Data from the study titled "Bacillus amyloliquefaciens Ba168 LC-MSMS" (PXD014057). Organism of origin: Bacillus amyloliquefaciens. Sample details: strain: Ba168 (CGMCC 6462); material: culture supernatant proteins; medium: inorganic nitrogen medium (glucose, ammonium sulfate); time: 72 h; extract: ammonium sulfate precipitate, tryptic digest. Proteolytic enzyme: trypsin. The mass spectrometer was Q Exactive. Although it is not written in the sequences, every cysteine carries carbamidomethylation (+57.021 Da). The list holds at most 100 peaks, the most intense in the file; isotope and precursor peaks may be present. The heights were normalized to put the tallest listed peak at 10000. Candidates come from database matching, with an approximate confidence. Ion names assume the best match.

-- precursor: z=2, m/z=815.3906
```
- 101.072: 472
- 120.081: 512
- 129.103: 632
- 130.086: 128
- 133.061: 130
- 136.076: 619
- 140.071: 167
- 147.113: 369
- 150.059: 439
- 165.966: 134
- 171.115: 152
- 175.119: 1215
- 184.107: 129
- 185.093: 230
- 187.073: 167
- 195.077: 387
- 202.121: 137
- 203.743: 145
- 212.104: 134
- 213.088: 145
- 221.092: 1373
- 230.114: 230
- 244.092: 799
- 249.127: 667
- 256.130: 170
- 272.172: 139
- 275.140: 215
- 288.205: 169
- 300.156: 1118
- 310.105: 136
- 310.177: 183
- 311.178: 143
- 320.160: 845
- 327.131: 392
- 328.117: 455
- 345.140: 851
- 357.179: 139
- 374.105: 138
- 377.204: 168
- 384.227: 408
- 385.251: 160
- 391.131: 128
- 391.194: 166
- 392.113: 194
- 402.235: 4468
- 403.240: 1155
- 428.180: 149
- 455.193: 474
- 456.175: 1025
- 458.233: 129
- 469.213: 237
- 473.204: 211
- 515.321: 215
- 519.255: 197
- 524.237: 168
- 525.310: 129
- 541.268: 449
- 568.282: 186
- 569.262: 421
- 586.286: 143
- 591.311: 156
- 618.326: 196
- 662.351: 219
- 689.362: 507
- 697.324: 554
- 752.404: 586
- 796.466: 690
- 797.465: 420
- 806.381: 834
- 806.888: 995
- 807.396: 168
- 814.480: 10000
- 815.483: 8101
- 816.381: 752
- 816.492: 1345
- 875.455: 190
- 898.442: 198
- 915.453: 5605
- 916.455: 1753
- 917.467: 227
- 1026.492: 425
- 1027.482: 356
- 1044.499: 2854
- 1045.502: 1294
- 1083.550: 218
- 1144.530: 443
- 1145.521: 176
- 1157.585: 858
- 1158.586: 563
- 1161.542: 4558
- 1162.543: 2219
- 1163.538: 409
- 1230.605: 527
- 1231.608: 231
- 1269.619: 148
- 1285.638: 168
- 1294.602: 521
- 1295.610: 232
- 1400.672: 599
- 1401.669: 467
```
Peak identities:
- y1+, 175.119
- y3+, 391.194
- y4+, 519.255
- y5+, 618.326
- y6+, 689.362
- y8+, 915.453
- y8++, 458.233
- y9+, 1044.499
- y10+, 1157.585
- y11+, 1285.638
- y12+, 1400.672
- b2+, 230.114
- b3+, 345.140
- b4+, 473.204
- b5+, 586.286
- y8-NH3+, 898.442
- y9-H2O+, 1026.492
- y9-NH3+, 1027.482
- b2-H2O+, 212.104
- b2-NH3+, 213.088
- b3-H2O+, 327.131
- b3-NH3+, 328.117
- b4-H2O+, 455.193
- b4-NH3+, 456.175
- b5-H2O+, 568.282
- b5-NH3+, 569.262
- b6-H2O+, 697.324
- a1+, 101.072
- a2+, 202.121
- precursor-H2O++, 806.381
- precursor-NH3++, 806.888
- int. AV, 171.115
- int. DQ, 244.092
- int. EAV, 300.156
- int. DQI, 357.179
- precursor-NH3++ 13C, 807.396
- y8+ 13C, 916.455
- y9+ 13C, 1045.502
- y10+ 13C, 1158.586
- y12+ 13C, 1401.669
Interpretation: QTDQIEPEAVQTDR
Confidence in the match: very high
Chemical formula: C66H108N20O28
Mass error: +1.5 ppm
Matched intensity: 36%
Bond coverage: 10 of 13